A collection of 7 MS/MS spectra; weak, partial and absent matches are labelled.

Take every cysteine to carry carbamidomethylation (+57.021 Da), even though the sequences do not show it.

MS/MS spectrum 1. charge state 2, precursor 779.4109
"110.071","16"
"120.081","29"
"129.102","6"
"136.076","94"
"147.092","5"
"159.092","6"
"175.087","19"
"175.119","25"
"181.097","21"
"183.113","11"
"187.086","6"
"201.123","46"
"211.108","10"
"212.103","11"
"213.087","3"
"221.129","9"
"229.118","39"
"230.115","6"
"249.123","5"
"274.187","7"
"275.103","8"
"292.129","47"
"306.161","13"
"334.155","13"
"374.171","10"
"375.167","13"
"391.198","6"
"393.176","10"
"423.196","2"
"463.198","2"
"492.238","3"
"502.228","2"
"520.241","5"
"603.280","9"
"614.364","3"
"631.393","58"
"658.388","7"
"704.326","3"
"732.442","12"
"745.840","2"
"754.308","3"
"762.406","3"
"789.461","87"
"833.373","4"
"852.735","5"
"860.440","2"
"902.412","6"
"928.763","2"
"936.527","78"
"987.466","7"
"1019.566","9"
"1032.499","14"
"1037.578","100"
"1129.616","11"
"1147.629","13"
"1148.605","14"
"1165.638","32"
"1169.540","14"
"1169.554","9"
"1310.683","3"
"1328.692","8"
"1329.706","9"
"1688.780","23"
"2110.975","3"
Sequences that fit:
#1 EVYQTFGTPFLVR via the M+1 peak, very high
Chemical formula: C74H109N17O20
Backbone bonds with an ion: 9 of 12
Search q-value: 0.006
Taxon: Nematostella vectensis
Fragment matches: 120.081 imm. F; 136.076 imm. Y; 175.119 y1; 201.123 a2; 211.108 b2-H2O; 212.103 internal QT-H2O; 221.129 internal TF-CO; 229.118 b2; 230.115 internal QT; 249.123 internal TF; 274.187 y2; 292.129 internal YQ; 374.171 b3-H2O; 375.167 internal YQT-H2O; 391.198 internal VYQ; 393.176 internal YQT; 502.228 b4-H2O; 520.241 b4; 603.280 b5-H2O; 614.364 y5-NH3; 631.393 y5; 732.442 y6; 789.461 y7; 936.527 y8; 1019.566 y9-H2O; 1037.578 y9; 1147.629 y10-H2O; 1148.605 y10-NH3; 1165.638 y10; 1310.683 y11-H2O; 1328.692 y11; 1329.706 y11 iso1

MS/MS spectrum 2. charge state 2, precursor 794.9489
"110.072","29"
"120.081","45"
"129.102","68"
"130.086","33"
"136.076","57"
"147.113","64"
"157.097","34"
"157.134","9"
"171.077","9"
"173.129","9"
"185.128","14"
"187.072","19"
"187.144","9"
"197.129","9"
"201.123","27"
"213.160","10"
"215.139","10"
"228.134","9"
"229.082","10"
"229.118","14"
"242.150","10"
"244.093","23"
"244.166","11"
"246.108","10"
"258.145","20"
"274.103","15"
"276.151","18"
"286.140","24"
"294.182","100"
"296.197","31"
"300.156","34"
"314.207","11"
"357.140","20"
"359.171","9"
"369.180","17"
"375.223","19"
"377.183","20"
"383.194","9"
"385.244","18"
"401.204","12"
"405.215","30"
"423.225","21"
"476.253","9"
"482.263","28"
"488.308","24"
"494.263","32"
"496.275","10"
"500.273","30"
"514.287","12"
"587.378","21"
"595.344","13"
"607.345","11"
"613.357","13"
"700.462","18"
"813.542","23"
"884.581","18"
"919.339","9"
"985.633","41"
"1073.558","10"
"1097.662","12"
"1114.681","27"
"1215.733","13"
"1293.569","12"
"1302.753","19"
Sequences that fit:
#1 VGESTETALIVLVEK via the M+1 peak, very high
Chemical formula: C70H122N16O25
Backbone bonds with an ion: 12 of 14
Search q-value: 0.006
Taxon: Nematostella vectensis
Fragment matches: 129.102 a2; 130.086 y1-NH3; 147.113 y1; 157.097 b2; 258.145 a3; 274.103 internal GES; 286.140 b3; 375.223 y3; 488.308 y4; 587.378 y5; 700.462 y6; 813.542 y7; 884.581 y8; 985.633 y9; 1114.681 y10; 1215.733 y11; 1302.753 y12

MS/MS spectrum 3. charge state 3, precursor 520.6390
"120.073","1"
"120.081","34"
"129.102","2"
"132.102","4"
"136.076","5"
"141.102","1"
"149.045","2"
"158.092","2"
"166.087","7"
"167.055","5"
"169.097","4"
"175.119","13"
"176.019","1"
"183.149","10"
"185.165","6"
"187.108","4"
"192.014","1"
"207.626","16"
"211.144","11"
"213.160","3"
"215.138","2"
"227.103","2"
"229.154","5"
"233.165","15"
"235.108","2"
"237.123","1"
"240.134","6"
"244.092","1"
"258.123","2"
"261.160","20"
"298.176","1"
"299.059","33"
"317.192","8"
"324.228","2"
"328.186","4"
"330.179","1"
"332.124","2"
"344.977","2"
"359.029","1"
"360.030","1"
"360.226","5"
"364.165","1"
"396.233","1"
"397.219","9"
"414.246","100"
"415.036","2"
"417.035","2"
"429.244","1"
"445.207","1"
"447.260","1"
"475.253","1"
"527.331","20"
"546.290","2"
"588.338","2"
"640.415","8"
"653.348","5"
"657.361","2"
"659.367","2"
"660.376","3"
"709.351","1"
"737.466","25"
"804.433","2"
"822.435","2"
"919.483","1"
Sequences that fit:
#1 FLVLDFSPLIPAAR via the M+1 peak, very high
Chemical formula: C76H119N17O18
Backbone bonds with an ion: 9 of 13
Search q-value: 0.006
Taxon: Nematostella vectensis
Fragment matches: 120.081 imm. F; 141.102 internal PA-CO; 158.092 y1-NH3; 169.097 internal PA; 175.119 y1; 183.149 internal PL-CO; 185.165 internal LV-CO; 207.626 y4 2+; 211.144 internal PL; 213.160 internal LV; 233.165 a2; 235.108 internal FS; 240.134 internal PAA; 261.160 b2; 298.176 internal SPL; 317.192 y3; 324.228 internal PLI; 328.186 internal VLD; 360.226 b3; 396.233 y4-H2O; 397.219 y4-NH3; 414.246 y4; 475.253 internal VLDF; 527.331 y5; 588.338 b5; 640.415 y6; 737.466 y7; 804.433 b7-H2O; 822.435 b7; 919.483 b8

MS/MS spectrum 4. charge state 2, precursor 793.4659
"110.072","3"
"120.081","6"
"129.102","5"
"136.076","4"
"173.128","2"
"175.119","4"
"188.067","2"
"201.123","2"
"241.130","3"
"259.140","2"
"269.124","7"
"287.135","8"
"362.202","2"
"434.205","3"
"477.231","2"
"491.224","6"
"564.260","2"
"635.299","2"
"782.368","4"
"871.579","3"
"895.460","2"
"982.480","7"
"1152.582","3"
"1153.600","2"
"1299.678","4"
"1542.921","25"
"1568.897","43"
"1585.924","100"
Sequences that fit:
#1 (+43.01)-LRECLPLIIFLR, very low
Fragment matches: 120.081 imm. F; 129.102 a1; 175.119 y1; 871.579 y7; 1585.924 p

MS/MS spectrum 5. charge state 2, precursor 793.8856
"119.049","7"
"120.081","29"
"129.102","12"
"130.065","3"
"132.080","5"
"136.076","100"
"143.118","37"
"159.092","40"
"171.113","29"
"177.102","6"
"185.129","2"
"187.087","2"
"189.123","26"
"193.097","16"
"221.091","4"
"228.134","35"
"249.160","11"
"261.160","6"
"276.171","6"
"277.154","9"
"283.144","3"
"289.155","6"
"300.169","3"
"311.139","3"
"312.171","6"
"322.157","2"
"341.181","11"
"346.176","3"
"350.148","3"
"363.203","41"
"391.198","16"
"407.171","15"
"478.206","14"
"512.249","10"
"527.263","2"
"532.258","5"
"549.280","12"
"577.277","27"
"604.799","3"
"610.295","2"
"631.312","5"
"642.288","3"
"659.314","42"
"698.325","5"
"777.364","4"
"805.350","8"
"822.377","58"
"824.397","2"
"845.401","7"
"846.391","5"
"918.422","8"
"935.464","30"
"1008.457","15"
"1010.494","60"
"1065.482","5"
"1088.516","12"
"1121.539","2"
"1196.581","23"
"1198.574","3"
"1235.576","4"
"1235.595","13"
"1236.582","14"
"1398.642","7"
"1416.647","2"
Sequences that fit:
#1 AVGYWPDKGNFYLG, very high
Chemical formula: C77H103N17O20
Backbone bonds with an ion: 7 of 13
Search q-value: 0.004
Taxon: Nematostella vectensis
Fragment matches: 120.081 imm. F; 136.076 imm. Y; 143.118 a2; 159.092 imm. W; 171.113 b2; 189.123 y2; 193.097 internal GY-CO; 221.091 internal GY; 228.134 b3; 249.160 internal YL-CO; 277.154 internal YL; 283.144 internal FY-CO; 300.169 internal KGN; 311.139 internal FY; 322.157 internal YW-CO; 341.181 internal PDK; 350.148 internal YW; 363.203 a4; 391.198 b4; 407.171 internal GYW; 512.249 internal PDKGN; 527.263 internal WPDK; 549.280 a5; 577.277 b5; 659.314 internal PDKGNF; 1010.494 y9; 1088.516 b10; 1196.581 y10; 1235.576 b11; 1398.642 b12; 1416.647 y12

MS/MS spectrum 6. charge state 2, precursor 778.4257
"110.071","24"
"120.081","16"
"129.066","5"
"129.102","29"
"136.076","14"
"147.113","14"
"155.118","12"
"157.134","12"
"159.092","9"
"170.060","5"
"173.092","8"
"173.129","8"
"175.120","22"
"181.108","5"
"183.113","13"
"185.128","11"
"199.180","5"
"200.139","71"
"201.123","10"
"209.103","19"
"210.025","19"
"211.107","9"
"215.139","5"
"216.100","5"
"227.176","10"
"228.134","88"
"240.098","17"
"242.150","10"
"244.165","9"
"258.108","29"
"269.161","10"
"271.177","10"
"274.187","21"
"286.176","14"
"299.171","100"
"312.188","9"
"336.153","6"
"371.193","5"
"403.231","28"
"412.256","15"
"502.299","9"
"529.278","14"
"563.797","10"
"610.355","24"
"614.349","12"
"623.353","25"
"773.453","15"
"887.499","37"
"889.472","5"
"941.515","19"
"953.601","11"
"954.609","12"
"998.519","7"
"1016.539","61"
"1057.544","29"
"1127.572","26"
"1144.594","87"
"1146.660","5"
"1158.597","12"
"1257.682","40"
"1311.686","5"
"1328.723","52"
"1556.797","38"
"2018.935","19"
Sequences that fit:
#1 NIAIQENGTLVEVR, very high
Chemical formula: C66H114N20O23
Backbone bonds with an ion: 10 of 13
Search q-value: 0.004
Taxon: Nematostella vectensis
Fragment matches: 157.134 internal IA-CO; 175.120 y1; 185.128 internal IA; 200.139 a2; 211.107 b2-NH3; 215.139 internal TL; 228.134 b2; 240.098 internal QE-H2O; 242.150 internal IQ; 258.108 internal QE; 271.177 a3; 274.187 y2; 299.171 b3; 371.193 internal IQE; 403.231 y3; 412.256 b4; 502.299 y4; 563.797 y10-H2O 2+; 773.453 y7; 887.499 y8; 998.519 y9-H2O; 1016.539 y9; 1127.572 y10-NH3; 1144.594 y10; 1257.682 y11; 1311.686 y12-NH3; 1328.723 y12

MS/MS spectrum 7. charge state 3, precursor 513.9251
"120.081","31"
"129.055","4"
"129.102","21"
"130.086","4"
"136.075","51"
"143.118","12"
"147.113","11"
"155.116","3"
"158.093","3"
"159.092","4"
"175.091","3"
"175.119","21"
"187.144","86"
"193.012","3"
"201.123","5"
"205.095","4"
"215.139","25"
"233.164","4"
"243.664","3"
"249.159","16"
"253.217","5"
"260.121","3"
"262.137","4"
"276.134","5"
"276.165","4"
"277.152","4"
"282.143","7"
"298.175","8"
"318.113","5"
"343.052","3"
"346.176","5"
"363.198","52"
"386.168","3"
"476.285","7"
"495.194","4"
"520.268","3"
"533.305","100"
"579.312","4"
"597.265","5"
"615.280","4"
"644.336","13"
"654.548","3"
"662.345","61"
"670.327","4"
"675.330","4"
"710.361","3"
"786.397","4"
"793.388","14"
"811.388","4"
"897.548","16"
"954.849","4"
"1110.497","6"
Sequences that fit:
#1 TLTIMDAMEGLSTR via the M+1 peak, very high
Chemical formula: C63H111N17O23S2
Backbone bonds with an ion: 10 of 13
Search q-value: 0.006
Taxon: Nematostella vectensis
Fragment matches: 158.093 y1-NH3; 175.119 y1; 187.144 a2; 201.123 internal LS; 215.139 b2; 276.165 y2; 298.175 b3-H2O; 318.113 internal MDA; 346.176 y3-NH3; 363.198 y3; 476.285 y4; 533.305 y5; 644.336 y6-H2O; 662.345 y6; 675.330 b6; 710.361 y13-H2O 2+; 793.388 y7; 1110.497 y10

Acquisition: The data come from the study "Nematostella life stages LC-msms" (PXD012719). The sample comes from Nematostella vectensis. Peptides were generated by digestion with trypsin. Note that the instrument was Q Exactive. Fragment peaks have been charge-reduced to 1+ wherever their charge could be determined.